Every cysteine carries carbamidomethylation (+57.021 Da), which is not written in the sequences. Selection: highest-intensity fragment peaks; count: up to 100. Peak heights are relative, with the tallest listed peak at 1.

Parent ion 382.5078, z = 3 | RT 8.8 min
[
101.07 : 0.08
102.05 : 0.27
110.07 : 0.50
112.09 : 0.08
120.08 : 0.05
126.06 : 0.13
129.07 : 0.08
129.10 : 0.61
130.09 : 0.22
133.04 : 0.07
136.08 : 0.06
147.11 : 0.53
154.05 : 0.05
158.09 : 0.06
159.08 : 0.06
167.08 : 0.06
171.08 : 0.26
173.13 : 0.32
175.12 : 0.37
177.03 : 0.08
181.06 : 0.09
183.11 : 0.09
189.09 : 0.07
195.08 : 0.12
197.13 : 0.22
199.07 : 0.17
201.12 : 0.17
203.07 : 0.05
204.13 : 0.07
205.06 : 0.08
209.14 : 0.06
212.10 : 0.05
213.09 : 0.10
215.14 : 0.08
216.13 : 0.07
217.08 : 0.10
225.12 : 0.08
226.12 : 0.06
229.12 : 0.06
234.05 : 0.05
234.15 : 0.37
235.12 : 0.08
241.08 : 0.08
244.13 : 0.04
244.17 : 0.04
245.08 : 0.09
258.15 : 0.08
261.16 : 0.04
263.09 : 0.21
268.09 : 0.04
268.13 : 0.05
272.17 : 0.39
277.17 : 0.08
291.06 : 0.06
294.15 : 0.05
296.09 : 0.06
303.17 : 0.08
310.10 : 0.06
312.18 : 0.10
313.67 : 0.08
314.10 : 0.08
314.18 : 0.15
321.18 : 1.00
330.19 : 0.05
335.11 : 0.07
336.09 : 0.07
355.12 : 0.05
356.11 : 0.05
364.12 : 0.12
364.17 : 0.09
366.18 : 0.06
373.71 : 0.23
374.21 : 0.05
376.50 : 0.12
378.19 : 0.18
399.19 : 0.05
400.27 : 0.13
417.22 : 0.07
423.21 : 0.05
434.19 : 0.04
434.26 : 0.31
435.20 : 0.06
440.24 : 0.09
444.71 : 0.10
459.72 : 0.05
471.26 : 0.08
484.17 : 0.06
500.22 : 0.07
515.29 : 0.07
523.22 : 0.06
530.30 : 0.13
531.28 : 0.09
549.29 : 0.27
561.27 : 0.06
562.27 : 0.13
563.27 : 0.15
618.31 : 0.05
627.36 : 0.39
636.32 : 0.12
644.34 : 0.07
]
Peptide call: QEDEEDKPR (very high, 99%)
Elemental formula: C45H72N14O21
Precursor error: +1.7 ppm
Share of listed intensity explained: 18%
From protein: Solute carrier family 38 member 10 (SLC38A10, Q9HBR0)
Order not fixed by the main ion series: Q1-E2, D3-E4
Peak annotations:
101.07	a(1)
102.05	E immonium
112.09	R-NH3 immonium
158.09	y(1)-NH3
175.12	y(1)
241.08	b(2)-NH3
258.15	y(4)^2
272.17	y(2)
313.67	y(5)-H2O^2
355.12	b(3)-H2O
356.11	b(3)-NH3
376.50	p-H2O^3
378.19	y(6)-H2O^2
400.27	y(3)
444.71	y(7)^2
484.17	b(4)-H2O
500.22	y(8)-H2O^2
515.29	y(4)
644.34	y(5)

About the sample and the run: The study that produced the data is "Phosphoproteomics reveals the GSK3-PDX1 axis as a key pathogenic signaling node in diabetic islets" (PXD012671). The study's record names Homo sapiens and Mus musculus. The sample: material: pancreatic islets. Digestion: trypsin. Instrument used: Q Exactive. Fragmentation used: HCD.